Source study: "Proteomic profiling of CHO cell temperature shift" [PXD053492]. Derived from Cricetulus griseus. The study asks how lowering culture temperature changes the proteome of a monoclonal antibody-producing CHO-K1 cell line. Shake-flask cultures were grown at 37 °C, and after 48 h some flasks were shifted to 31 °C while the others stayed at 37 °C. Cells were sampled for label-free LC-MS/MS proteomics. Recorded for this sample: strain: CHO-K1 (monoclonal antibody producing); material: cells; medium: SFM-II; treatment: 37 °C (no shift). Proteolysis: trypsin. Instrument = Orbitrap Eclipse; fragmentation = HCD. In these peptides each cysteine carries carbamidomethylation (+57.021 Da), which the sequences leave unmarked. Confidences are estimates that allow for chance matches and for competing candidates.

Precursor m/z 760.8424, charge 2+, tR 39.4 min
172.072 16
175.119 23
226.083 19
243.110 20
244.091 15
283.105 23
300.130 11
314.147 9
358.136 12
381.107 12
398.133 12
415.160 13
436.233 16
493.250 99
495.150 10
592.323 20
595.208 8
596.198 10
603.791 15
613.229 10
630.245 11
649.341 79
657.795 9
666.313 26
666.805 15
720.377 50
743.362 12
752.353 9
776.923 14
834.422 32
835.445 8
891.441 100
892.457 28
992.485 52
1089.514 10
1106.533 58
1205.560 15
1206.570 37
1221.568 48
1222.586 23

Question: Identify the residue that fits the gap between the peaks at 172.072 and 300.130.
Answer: The residue matching the gap of 128.058 is glutamine (Q), residue mass 128.059.

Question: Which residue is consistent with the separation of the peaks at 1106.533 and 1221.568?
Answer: The peaks are 115.035 apart, matching aspartate (D) with residue mass 115.027.

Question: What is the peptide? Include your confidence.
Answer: GNQDNTGNAGVGGGFR, high, 99%

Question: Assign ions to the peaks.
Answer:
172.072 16 b2
175.119 23 y1
226.083 19 n/a
243.110 20 int. NQ
244.091 15 int. QD
283.105 23 b3-NH3
300.130 11 b3
314.147 9 n/a
358.136 12 int. NQD
381.107 12 n/a
398.133 12 b4-NH3
415.160 13 b4
436.233 16 y4
493.250 99 y5
495.150 10 n/a
592.323 20 y6
595.208 8 n/a
596.198 10 n/a
603.791 15 n/a
613.229 10 b6-NH3
630.245 11 b6
649.341 79 y7
657.795 9 n/a
666.313 26 y14-H2O²⁺
666.805 15 y14-NH3²⁺
720.377 50 y8
743.362 12 n/a
752.353 9 n/a
776.923 14 n/a
834.422 32 y9
835.445 8 n/a
891.441 100 y10
892.457 28 n/a
992.485 52 y11
1089.514 10 y12-NH3
1106.533 58 y12
1205.560 15 n/a
1206.570 37 n/a
1221.568 48 y13
1222.586 23 n/a

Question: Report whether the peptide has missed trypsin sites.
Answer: It has none.

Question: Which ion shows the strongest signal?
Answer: It is y10 at m/z 891.441: the last 10 residues (GNAGVGGGFR), charge 1+.